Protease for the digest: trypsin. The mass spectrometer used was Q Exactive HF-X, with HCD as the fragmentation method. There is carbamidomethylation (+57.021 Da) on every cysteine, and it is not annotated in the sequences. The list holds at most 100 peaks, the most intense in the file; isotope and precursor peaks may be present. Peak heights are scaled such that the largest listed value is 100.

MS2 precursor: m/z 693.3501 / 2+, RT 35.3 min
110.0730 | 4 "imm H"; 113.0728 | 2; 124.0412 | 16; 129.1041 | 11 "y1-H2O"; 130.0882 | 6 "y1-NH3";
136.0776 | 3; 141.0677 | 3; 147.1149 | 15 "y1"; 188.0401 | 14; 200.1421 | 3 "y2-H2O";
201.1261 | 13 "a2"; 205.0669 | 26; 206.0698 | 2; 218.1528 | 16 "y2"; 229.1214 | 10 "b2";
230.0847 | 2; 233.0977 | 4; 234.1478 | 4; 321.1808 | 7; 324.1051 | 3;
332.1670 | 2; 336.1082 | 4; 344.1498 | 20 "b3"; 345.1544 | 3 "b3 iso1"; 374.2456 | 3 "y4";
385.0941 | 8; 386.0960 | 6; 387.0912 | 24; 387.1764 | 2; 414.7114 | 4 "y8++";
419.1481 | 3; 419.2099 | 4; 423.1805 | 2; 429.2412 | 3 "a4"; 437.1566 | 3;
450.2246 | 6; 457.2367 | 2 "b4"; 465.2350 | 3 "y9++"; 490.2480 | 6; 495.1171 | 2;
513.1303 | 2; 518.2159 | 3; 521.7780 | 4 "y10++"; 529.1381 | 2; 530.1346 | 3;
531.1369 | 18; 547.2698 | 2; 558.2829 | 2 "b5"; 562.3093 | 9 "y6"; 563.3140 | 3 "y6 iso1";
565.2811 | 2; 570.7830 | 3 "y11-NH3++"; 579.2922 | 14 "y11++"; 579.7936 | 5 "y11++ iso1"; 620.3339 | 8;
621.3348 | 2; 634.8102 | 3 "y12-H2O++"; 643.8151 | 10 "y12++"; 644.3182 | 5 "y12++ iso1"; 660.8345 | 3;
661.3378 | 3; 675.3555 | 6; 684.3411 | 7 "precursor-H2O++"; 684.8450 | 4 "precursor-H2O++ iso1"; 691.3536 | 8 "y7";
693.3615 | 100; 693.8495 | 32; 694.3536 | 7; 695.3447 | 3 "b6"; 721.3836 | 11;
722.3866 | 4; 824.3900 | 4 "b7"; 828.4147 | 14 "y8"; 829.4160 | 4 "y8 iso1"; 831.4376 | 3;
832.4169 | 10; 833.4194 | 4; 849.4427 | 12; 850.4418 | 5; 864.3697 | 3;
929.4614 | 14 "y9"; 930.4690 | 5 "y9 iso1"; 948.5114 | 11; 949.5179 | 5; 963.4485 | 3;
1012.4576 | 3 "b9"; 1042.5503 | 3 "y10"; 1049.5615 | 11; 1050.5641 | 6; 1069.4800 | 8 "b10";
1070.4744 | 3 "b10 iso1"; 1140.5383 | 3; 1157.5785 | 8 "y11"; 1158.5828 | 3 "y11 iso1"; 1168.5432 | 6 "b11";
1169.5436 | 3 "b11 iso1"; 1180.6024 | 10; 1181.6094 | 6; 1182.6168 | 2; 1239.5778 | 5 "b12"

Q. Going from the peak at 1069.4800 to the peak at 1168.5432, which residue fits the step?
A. The match is valine (V): gap 99.0632, residue mass 99.0684.

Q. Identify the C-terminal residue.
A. Lysine (K).

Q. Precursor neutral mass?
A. The neutral mass is 1384.686 Da, from (m/z − 1.00728) × 2.

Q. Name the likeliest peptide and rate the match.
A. VEDLTHEGMGVAK, 99%

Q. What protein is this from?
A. 23S rRNA (Uracil(1939)-C(5))-methyltransferase RlmD (rlmD, A0AAW8R6R8, Carnobacterium divergens), residues 19 to 31; it is shared, with other genes numbering 2.

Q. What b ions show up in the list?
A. b2, b3, b4, b5, b6, b7, b9, b10, b11 and b12.

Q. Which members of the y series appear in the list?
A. y1, y2, y4, y6, y7, y8, y9, y10, y11 and y12.

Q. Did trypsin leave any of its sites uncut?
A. None were missed.